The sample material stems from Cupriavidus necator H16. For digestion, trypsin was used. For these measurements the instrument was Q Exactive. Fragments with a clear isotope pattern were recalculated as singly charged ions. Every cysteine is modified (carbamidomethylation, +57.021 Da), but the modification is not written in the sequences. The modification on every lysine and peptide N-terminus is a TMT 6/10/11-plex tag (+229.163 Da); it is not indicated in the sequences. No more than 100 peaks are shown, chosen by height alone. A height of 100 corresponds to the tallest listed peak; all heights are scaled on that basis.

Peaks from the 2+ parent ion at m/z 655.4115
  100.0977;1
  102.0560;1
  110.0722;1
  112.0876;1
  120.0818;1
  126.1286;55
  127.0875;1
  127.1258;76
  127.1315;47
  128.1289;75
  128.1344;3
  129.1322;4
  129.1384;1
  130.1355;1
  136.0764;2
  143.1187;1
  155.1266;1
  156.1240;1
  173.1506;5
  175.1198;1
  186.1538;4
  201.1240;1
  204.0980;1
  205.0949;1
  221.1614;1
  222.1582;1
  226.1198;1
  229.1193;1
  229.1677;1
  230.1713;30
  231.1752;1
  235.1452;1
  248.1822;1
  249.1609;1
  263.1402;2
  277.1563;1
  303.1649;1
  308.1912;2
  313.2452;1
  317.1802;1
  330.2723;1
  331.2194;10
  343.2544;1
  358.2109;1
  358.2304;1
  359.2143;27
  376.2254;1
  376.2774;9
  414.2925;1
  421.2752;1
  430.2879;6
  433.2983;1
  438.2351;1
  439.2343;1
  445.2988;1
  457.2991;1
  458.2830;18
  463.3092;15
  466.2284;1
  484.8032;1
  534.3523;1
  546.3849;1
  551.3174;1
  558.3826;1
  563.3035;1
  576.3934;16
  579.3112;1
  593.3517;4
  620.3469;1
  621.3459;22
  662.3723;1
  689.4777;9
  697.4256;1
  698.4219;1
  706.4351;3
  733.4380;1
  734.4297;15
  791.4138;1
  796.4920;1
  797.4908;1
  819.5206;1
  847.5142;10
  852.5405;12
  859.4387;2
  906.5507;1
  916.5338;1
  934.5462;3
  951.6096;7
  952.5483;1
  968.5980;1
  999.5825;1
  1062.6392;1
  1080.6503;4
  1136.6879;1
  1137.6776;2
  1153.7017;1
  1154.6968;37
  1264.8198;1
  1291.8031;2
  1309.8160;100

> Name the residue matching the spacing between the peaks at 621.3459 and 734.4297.
Between the peaks lies a gap of 113.0838, matching leucine or isoleucine (L/I), for which the residue mass is 113.0841.

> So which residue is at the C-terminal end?
K = lysine.

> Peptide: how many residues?
Residue count: 7.

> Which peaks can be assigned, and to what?
102.06 -> imm. E; 126.13 -> tag reporter; 127.13 -> tag reporter; 127.13 -> tag reporter; 128.13 -> tag reporter; 128.13 -> tag reporter; 129.13 -> tag reporter; 129.14 -> tag reporter; 130.14 -> tag reporter; 136.08 -> imm. Y; 230.17 -> tag ion; 231.18 -> tag ion M+1; 376.28 -> y1; 445.30 -> y2-H2O; 463.31 -> y2; 558.38 -> y3-H2O; 576.39 -> y3; 593.35 -> a3; 621.35 -> b3; 689.48 -> y4; 706.44 -> a4; 734.43 -> b4; 819.52 -> a5; 847.51 -> b5; 906.55 -> a6; 916.53 -> b6-H2O; 934.55 -> b6; 1309.82 -> precursor

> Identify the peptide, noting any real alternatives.
YVELISK (very likely)

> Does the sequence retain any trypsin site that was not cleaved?
Missed sites: 0.

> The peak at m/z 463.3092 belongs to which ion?
The ion y2 gives the peak at m/z 463.3092; it corresponds to the last 2 residues (SK), charge 1+.

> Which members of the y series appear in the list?
y1, y2, y3 and y4.